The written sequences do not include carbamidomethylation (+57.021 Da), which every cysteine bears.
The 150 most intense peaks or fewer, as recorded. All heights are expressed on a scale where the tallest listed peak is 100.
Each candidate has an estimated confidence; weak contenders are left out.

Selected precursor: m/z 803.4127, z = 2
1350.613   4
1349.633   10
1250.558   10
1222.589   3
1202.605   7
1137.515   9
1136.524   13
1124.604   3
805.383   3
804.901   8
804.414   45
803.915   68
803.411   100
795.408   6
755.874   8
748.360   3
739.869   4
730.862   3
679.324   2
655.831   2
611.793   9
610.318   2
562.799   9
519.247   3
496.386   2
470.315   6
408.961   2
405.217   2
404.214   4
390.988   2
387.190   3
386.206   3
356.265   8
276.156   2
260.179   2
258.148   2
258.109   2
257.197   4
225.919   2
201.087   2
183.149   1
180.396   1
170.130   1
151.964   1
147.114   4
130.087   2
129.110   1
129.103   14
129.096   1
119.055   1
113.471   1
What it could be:
- KKVNPYEEVDQEK (99%)
Modified residues: none; Formula: C70H112N18O25; Calculated mass: 1604.8046 Da; Source protein: Mitochondrial genome maintenance exonuclease 1 (MGME1, Q9BQP7); Species: Homo sapiens
Interpreted peaks: 129.10 [y1-H2O], 130.09 [y1-NH3], 147.11 [y1], 257.20 [b2], 258.11 [int(QE)], 258.15 [y2-H2O], 276.16 [y2], 356.27 [b3], 386.21 [y3-H2O], 387.19 [y3-NH3], 404.21 [y3], 405.22 [y3 M+1], 470.32 [b4], 519.25 [y4], 730.86 [y12-NH3++], 803.41 [parent++], 803.92 [parent++ M+1], 804.41 [parent++ M+2], 1136.52 [y9], 1202.61 [b10], 1250.56 [y10], 1349.63 [y11]

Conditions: Material from Homo sapiens was analysed. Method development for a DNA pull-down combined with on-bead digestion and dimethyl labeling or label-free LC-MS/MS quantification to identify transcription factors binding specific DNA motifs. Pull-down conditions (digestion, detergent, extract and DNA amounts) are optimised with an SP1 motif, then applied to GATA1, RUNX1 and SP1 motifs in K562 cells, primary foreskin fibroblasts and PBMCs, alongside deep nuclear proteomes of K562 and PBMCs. The protein sample was treated with trypsin for digestion. These are HCD spectra.